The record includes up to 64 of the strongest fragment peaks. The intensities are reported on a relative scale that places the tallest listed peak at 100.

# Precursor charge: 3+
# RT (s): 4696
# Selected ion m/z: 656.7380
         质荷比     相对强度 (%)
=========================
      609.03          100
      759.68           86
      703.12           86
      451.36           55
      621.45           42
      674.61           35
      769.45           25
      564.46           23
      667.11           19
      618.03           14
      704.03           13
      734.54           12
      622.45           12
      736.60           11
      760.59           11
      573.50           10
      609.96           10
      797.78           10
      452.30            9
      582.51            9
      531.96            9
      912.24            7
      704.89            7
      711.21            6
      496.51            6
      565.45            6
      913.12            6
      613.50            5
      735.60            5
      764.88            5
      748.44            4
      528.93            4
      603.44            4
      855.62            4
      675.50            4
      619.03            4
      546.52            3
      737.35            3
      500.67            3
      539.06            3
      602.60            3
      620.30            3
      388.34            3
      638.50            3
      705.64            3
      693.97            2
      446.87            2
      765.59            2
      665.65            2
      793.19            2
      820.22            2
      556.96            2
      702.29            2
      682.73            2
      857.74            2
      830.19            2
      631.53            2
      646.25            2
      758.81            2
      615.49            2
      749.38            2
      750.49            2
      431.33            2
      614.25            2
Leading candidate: [TMTpro]-VSATTGAVATALGLK[TMTpro]
P(correct): 99%
Alternatives: -
Modifications: a TMTpro tag on the N-terminus and a TMTpro tag on K15 | Error: +0.5 ppm | Matched intensity: 69% | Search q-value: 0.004 | Precursor neutral mass: 1967.192 Da | Specificity: one end was not made by the enzyme | Residues the ladder does not order: V1-A9
Peak identities:
mz,ion
451.36,y(1)
564.46,y(2)
621.45,y(3)
734.54,y(4)
531.96,b(9)++
582.51,b(10)++
618.03,b(11)++
674.61,b(12)++
703.12,b(13)++
759.68,b(14)++
573.50,b(10)-H2O++
609.03,b(11)-H2O++
452.30,y(1) 13C
565.45,y(2) 13C
622.45,y(3) 13C
735.60,y(4) 13C

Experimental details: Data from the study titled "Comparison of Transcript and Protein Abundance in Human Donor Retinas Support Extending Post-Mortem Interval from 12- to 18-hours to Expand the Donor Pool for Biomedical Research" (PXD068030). The material is from Homo sapiens. The digestion used trypsin. Instrument used: Orbitrap Eclipse. Fragmentation used: CID. The fragment scans are low resolution (about ±0.5 m/z).